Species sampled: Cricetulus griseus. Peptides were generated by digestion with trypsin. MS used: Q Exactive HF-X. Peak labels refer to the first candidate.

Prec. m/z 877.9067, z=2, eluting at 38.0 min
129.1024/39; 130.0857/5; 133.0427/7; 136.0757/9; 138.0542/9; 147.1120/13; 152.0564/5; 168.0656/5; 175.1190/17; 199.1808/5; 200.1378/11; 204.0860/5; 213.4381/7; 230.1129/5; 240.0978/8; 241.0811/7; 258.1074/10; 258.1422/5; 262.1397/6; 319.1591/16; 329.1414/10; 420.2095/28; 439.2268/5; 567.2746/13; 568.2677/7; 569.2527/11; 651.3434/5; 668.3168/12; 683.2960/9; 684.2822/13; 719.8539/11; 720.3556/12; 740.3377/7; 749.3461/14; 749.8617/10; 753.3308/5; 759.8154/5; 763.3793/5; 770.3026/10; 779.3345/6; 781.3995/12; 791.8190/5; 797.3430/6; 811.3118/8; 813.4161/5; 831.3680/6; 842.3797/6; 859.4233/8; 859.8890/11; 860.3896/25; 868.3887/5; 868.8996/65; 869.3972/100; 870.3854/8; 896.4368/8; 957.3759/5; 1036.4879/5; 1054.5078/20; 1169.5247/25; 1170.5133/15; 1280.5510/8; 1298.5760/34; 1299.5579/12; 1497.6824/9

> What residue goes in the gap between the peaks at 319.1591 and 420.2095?
Difference 101.0504, in line with threonine (T) (residue mass 101.0477).

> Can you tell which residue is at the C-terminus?
Lysine (K).

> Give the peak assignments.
{"147.1120": "y1", "262.1397": "y2", "319.1591": "y3", "420.2095": "y4", "567.2746": "y5", "668.3168": "y6", "781.3995": "y7", "896.4368": "y8", "1054.5078": "y10", "1169.5247": "y11", "1298.5760": "y12", "1497.6824": "y14", "749.3461": "y14^2", "258.1074": "b2", "329.1414": "b3", "129.1024": "y1-H2O", "130.0857": "y1-NH3", "763.3793": "y7-H2O", "1036.4879": "y10-H2O", "1280.5510": "y12-H2O", "740.3377": "y14-H2O^2", "240.0978": "b2-H2O", "241.0811": "b2-NH3", "439.2268": "b4-H2O", "568.2677": "b5-H2O", "569.2527": "b5-NH3", "683.2960": "b6-H2O", "684.2822": "b6-NH3", "957.3759": "b9-NH3", "1170.5133": "b11-H2O", "230.1129": "a2", "868.8996": "prec-H2O^2", "869.3972": "prec-NH3^2", "200.1378": "int(AK)", "258.1422": "int(KE)"}

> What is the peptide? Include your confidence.
1) QEAKEN[+0.9840]GTN[+0.9840]LTFTGDK [secure, 99%]

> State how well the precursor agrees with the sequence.
Compared with the calculated m/z (877.9076), the error amounts to -1.0 ppm.

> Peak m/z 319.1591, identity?
The peak at m/z 319.1591 is y3: the last 3 residues (GDK), charge 1+.

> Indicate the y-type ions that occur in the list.
y1, y2, y3, y4, y5, y6, y7, y8, y10, y11, y12 and y14.

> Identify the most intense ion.
m/z 869.3972, ion prec-NH3^2, the whole peptide after loss of ammonia.